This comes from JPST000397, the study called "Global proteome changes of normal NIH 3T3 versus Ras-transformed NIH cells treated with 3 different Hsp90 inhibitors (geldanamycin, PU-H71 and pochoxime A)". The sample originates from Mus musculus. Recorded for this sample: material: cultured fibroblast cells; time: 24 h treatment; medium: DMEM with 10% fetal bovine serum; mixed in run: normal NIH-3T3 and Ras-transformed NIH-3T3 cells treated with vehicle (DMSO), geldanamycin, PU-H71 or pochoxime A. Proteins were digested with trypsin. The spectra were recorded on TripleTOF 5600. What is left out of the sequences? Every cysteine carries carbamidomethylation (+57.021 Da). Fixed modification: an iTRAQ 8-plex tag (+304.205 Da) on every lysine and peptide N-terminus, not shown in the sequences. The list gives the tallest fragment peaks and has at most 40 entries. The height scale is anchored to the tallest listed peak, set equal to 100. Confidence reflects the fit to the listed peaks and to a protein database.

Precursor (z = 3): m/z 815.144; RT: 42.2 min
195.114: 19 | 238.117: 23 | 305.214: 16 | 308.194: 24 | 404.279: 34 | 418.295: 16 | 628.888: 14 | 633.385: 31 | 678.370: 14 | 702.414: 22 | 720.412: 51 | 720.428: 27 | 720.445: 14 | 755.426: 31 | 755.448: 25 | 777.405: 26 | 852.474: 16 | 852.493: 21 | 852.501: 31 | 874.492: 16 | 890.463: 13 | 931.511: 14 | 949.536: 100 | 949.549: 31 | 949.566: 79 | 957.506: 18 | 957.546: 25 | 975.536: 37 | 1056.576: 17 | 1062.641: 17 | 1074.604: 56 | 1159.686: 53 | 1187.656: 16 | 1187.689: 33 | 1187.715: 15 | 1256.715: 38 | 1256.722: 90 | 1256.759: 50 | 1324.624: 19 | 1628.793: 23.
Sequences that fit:
1. VTQSPGTVIPPLPPPSSVLPR [99%]
Intensity explained: 47%
Bond coverage: 12 of 20
Organism: Mus musculus
Measured neutral mass: 2442.410 Da
Residues whose order the peaks leave open: T2-Q3, P5-G6, P15-R21
Marked peaks: internal PP (195.114), intact tag (305.214), internal IPP (308.194), b1 (404.279), b3 (633.385), b4-H2O (702.414), b4 (720.412), y7 (755.448), y8 (852.493), b6 (874.492), y9 (949.549), b7 (975.536), y10 (1062.641), b8 (1074.604), y11 (1159.686), b9 (1187.689), y12 (1256.722)